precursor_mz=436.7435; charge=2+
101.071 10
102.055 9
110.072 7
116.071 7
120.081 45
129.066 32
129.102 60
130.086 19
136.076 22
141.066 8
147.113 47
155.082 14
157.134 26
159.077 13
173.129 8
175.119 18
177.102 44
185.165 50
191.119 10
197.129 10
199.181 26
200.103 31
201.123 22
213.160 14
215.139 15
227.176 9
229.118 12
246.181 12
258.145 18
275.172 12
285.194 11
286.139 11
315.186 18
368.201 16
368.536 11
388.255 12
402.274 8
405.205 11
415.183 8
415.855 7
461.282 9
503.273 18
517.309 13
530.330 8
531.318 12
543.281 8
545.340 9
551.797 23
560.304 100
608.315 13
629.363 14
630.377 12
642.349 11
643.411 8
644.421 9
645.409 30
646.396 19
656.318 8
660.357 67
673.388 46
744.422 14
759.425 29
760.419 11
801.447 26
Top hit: AGAIGDIQK
Posterior probability: 90%
PTMs: none
Explained intensity: 35%
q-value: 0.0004
Protein: Oxidoreductase domain protein (Celly_1665, F0RAT3)
Position in protein: 154-162
Species: Cellulophaga lytica
Order taken from the database: G5-D6
Fragment assignments: a2+ at 101.071, b2+ at 129.066, y1-H2O+ at 129.102, y1-NH3+ at 130.086, y1+ at 147.113, b3+ at 200.103, y2-NH3+ at 258.145, y2+ at 275.172, int IGD at 286.139, y3+ at 388.255, y5-NH3+ at 543.281, y5+ at 560.304, y6+ at 673.388, y7+ at 744.422, y8+ at 801.447

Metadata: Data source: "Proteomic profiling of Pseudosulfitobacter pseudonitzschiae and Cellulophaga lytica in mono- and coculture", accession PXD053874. The study's record names Cellulophaga lytica and Pseudosulfitobacter pseudonitzschiae. Sample conditions: material: cells from agar colonies; medium: RMAR agar (1.2% agar). enzyme=trypsin. Acquired on Orbitrap Exploris 480 with HCD.